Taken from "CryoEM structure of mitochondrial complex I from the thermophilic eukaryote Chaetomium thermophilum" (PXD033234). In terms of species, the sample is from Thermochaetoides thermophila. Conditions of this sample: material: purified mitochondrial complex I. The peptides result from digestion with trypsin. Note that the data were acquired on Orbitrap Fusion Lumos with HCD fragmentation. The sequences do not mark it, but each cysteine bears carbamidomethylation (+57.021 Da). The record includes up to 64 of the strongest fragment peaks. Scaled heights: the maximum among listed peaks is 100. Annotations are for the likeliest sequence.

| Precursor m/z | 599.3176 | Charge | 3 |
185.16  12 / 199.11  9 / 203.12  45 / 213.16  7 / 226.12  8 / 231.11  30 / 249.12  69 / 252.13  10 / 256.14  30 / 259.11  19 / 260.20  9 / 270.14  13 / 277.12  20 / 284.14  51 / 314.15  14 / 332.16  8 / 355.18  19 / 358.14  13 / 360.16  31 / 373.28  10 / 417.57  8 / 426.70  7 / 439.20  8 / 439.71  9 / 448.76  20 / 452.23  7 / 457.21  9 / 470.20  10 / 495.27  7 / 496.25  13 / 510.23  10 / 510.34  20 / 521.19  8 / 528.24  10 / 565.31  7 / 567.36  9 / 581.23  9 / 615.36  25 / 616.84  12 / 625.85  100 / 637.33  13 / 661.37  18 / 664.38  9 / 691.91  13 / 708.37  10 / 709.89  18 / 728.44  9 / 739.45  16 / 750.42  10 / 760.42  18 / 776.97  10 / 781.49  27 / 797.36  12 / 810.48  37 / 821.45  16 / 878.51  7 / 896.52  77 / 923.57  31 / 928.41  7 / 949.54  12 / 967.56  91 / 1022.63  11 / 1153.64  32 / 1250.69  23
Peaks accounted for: 199.11: TP internal; 249.12: a2; 252.13: TPA-18 internal; 256.14: PW-28 internal; 259.11: b2-18; 260.20: y2; 270.14: TPA internal; 277.12: b2; 284.14: PW internal; 355.18: APW internal; 360.16: b3-18; 373.28: y3; 448.76: y8^2; 452.23: PAPW internal; 457.21: b4-18; 470.20: PWAN[Deamidated] internal; 510.34: y4; 528.24: b5-18; 616.84: y11-18^2; 625.85: y11^2; 661.37: y12^2; 709.89: y13^2; 760.42: y14^2; 781.49: y7; 878.51: y8-18; 896.52: y8; 949.54: y9-18; 967.56: y9; 1153.64: y10; 1250.69: y11
Peptide matches:
* EFTPAPWAN[Deamidated]GTIHLLK (confidence 99%)
Modified residues: deamidation on N9 | Theoretical neutral mass: 1794.9305 Da | Precursor error: +0.3 ppm | Intensity explained: 63% | Bonds covered: 11 of 15 | Protein match: ABC1 atypical kinase-like domain-containing protein (CTHT_0067700, G0SGV4)